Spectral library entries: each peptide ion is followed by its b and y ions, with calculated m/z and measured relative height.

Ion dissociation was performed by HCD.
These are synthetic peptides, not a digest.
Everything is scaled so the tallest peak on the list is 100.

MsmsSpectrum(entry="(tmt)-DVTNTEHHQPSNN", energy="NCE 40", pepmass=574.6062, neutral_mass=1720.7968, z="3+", msms={133.061: (73, "y1"), 247.104: (21, "y2"), 334.136: (7, "y3"), 345.197: (47, "b1"), 431.188: (17, "y4"), 444.266: (50, "b2"), 513.756: (64, "b7 2+"), 532.231: (6, "y9 2+"), 545.313: (43, "b3"), 582.286: (100, "b8 2+"), 646.315: (99, "b9 2+"), 659.356: (44, "b4"), 760.404: (30, "b5"), 795.379: (6, "b12 2+"), 889.446: (95, "b6"), 1026.505: (79, "b7")})

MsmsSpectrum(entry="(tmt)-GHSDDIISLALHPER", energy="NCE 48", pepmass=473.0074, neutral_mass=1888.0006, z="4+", msms={175.119: (47, "y1"), 212.629: (29, "b2 2+"), 256.145: (11, "b3 2+"), 269.640: (6, "y4 2+"), 287.192: (26, "b1"), 304.162: (6, "y2"), 313.658: (35, "b4 2+"), 326.182: (1, "y5 2+"), 371.172: (100, "b5 2+"), 401.214: (55, "y3"), 424.251: (26, "b2"), 427.714: (8, "b6 2+"), 511.283: (3, "b3"), 538.273: (13, "y4"), 626.310: (8, "b4"), 651.357: (6, "y5"), 722.394: (8, "y6"), 741.336: (30, "b5"), 835.478: (1, "y7"), 854.421: (5, "b6"), 922.510: (3, "y8")})

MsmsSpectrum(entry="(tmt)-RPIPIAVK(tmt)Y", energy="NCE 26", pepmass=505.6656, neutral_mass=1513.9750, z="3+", msms={182.081: (11, "y1"), 298.708: (24, "b3 2+"), 347.234: (16, "b4 2+"), 386.271: (9, "b1"), 403.776: (67, "b5 2+"), 439.295: (65, "b6 2+"), 460.294: (16, "y6 2+"), 488.829: (60, "b7 2+"), 539.339: (93, "y2"), 596.408: (8, "b3"), 638.407: (56, "y3"), 667.458: (13, "b8 2+"), 709.445: (100, "y4"), 806.545: (9, "b5"), 822.529: (13, "y5"), 877.582: (19, "b6"), 919.581: (31, "y6"), 976.651: (5, "b7")})

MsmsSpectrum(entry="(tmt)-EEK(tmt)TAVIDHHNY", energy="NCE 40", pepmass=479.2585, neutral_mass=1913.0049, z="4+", msms={182.081: (6, "y1"), 285.625: (1, "y4 2+"), 296.124: (4, "y2"), 359.213: (13, "b1"), 399.680: (1, "y6 2+"), 423.260: (38, "b3 2+"), 433.183: (19, "y3"), 473.784: (60, "b4 2+"), 488.255: (5, "b2"), 509.303: (100, "b5 2+"), 558.837: (32, "b6 2+"), 570.242: (6, "y4"), 578.318: (1, "b11 3+"), 615.379: (4, "b7 2+"), 672.892: (36, "b8 2+"), 685.269: (5, "y5"), 741.422: (4, "b9 2+"), 798.353: (3, "y6"), 1017.598: (1, "b5"), 1344.777: (1, "b8")})

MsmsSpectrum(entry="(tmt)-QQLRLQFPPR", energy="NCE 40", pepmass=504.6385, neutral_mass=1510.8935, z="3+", msms={120.081: (100, "immonium F"), 175.119: (83, "y1"), 272.172: (17, "y2"), 358.229: (30, "b1"), 369.224: (53, "y3"), 378.240: (24, "b4 2+"), 434.782: (13, "b5 2+"), 457.272: (4, "y7 2+"), 498.811: (92, "b6 2+"), 513.814: (4, "y8 2+"), 516.293: (33, "y4"), 572.345: (39, "b7 2+"), 577.843: (13, "y9 2+"), 599.371: (19, "b3"), 620.872: (8, "b8 2+"), 644.352: (27, "y5"), 669.398: (11, "b9 2+"), 757.436: (32, "y6"), 996.615: (6, "b6"), 1143.684: (25, "b7")})

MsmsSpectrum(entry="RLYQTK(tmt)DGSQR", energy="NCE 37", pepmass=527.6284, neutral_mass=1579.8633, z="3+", msms={175.119: (98, "y1"), 270.192: (8, "b2"), 303.178: (9, "y2"), 433.256: (10, "b3"), 447.231: (100, "y4"), 510.314: (15, "b6 2+"), 510.785: (8, "y7 2+"), 567.827: (66, "b7 2+"), 574.815: (12, "y8 2+"), 596.338: (12, "b8 2+"), 639.854: (21, "b9 2+"), 656.346: (37, "y9 2+"), 703.883: (54, "b10 2+"), 712.888: (100, "y10 2+")})

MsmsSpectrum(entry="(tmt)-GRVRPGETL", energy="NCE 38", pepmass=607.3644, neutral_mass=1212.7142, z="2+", msms={132.102: (7, "y1"), 233.150: (19, "y2"), 287.192: (6, "b1"), 349.735: (43, "b4 2+"), 419.214: (4, "y4"), 426.772: (10, "b6 2+"), 443.293: (19, "b2"), 491.293: (100, "b7 2+"), 516.266: (43, "y5"), 541.817: (41, "b8 2+"), 672.367: (11, "y6"), 698.462: (23, "b4"), 771.436: (18, "y7")})

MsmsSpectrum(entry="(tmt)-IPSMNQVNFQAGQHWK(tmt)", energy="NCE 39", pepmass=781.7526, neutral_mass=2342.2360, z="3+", msms={343.254: (100, "b1"), 350.211: (29, "y3 2+"), 376.276: (95, "y1"), 440.307: (3, "b2"), 442.751: (7, "y5 2+"), 478.269: (10, "y6 2+"), 527.339: (36, "b3"), 542.298: (2, "y7 2+"), 562.355: (97, "y2"), 615.833: (4, "y8 2+"), 658.380: (37, "b4"), 672.854: (2, "y9 2+"), 699.414: (40, "y3"), 722.388: (2, "y10 2+"), 827.473: (4, "y4"), 884.494: (21, "y5"), 900.481: (32, "b6"), 955.531: (20, "y6"), 999.549: (11, "b7"), 1001.002: (2, "y15 2+"), 1083.590: (3, "y7"), 1113.592: (10, "b8"), 1230.658: (5, "y8"), 1260.661: (3, "b9"), 1344.701: (5, "y9"), 1388.719: (2, "b10"), 1443.769: (1, "y10")})

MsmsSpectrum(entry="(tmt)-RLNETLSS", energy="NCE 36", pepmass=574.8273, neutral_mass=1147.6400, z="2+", msms={106.050: (14, "y1"), 193.082: (45, "y2"), 306.166: (2, "y3"), 371.724: (52, "b4 2+"), 386.271: (7, "b1"), 422.248: (100, "b5 2+"), 478.790: (64, "b6 2+"), 522.306: (57, "b7 2+"), 613.398: (7, "b3"), 742.441: (26, "b4"), 843.489: (43, "b5"), 956.573: (21, "b6"), 1043.605: (3, "b7")})